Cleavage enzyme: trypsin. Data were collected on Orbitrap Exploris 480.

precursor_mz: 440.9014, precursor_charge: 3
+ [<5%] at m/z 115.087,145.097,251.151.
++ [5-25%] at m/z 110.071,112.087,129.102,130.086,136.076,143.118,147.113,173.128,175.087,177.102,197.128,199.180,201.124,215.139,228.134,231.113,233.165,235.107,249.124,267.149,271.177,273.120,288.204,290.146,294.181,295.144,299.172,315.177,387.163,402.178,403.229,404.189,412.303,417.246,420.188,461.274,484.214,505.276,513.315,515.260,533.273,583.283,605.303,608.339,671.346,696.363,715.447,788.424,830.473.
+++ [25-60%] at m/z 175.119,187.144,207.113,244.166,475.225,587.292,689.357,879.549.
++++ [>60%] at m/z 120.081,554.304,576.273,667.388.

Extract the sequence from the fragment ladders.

The precursor ion (m/z 440.9014, charge 3+) has a neutral mass of 1319.682 Da.

Take water plus a proton (19.018) as the start and read the y series from the C-terminus:
y1 175.119: +156.101 = R
y2 290.146: +115.027 = D
y3 404.189: +114.043 = N
y4 475.225: +71.036 = A
y5 576.273: +101.048 = T
y6 689.357: +113.084 = L/I
y7 788.424: +99.067 = V
Spacing between the final y ion and MH+: 532.27 = a stretch of undetermined residues

The b-ion series, read from the N-terminus, with a start of 1.007 (one proton):
b2 235.107: +234.100 = a gap that may be A + Y, or F + S, or H + P (this step gives no order)
b 420.188: +185.081 = a gap that may be A + N, or G + Q (this step gives no order)
b 533.273: +113.085 = L/I

So far the sequence reads {234.100}{185.081}LVLTANDR, with masses in place of the unread parts. I and L are not distinguished.

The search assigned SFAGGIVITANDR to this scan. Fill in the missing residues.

SF accounts for the 234.100 gap (calc. 234.100).
AGG accounts for the 185.081 gap (calc. 185.080).
Calculated mass 1319.683 Da; observed 1319.682 Da.

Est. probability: 0.99
Peaks accounted for: 576.273 [y5+], 120.081 [Imm-F], 689.357 [y6+], 207.113 [a2+], 175.119 [y1+], 475.225 [y4+], 402.178 [b5-H2O+], 505.276 [a6+], 788.424 [y7+], 404.189 [y3+], 290.146 [y2+], 515.260 [b6-H2O+], 235.107 [b2+], 420.188 [b5+], 228.134 [internal GGI], 671.346 [y6-H2O+], 533.273 [b6+], 299.172 [internal AGGI], 273.120 [y2-NH3+], 387.163 [y3-NH3+], 112.087 [Imm-R-NH3]